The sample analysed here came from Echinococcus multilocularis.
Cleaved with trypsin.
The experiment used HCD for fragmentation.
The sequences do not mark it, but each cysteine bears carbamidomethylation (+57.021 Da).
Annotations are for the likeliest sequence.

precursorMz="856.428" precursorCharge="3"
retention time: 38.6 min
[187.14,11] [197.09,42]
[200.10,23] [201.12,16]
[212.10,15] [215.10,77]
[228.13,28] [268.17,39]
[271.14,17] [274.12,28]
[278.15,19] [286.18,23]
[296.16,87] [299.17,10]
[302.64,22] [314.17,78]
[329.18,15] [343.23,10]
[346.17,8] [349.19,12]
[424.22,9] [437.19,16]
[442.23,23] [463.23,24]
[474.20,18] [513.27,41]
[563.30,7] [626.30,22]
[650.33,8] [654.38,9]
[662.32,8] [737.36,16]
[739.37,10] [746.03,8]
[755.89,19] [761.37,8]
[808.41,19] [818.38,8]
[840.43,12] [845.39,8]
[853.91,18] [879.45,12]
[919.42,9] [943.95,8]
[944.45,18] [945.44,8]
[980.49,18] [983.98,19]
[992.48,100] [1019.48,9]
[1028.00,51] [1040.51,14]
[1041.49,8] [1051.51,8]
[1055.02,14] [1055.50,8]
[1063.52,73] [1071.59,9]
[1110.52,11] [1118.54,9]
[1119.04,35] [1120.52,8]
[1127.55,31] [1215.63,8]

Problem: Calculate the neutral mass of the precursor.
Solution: 2566.262 Da, where the mass equals 3 times (m/z − 1.00728).

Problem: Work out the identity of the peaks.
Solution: {"y17^2": 992.48, "b3-H2O": 296.16, "b3": 314.17, "b2": 215.10, "y19^2": 1063.52, "y18^2": 1028.00, "b2-H2O": 197.09, "b5": 513.27, "y20-NH3^2": 1119.04, "y20^2": 1127.55, "internal-VQ": 228.13, "y4": 463.23, "a3": 286.18, "internal-QA": 200.10, "b4": 442.23, "y5": 626.30, "y2": 278.15, "y13^2": 755.89, "y17-NH3^2": 983.98, "internal-PNFD": 474.20, "internal-QAA": 271.14, "internal-TV": 201.12, "internal-PN": 212.10, "internal-TVQ": 329.18, "y19-NH3^2": 1055.02, "y9": 1040.51, "y7": 840.43, "y3": 349.19, "b11-H2O": 1110.52, "internal-VQA": 299.17, "y6": 739.37, "y20-H2O^2": 1118.54, "b4-H2O": 424.22, "y18-NH3^2": 1019.48, "y16^2": 943.95}

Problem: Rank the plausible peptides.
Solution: (ac)-ATVQAAPNFDARKDAETLYNAMK 99%

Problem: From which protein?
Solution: Annexin (EmuJ_000244000, A0A087W210), residues 2 to 24.

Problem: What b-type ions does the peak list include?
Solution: b2, b3, b4 and b5.

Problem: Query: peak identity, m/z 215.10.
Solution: The signal at m/z 215.10 corresponds to b2, namely the first 2 residues (AT), charge 1+.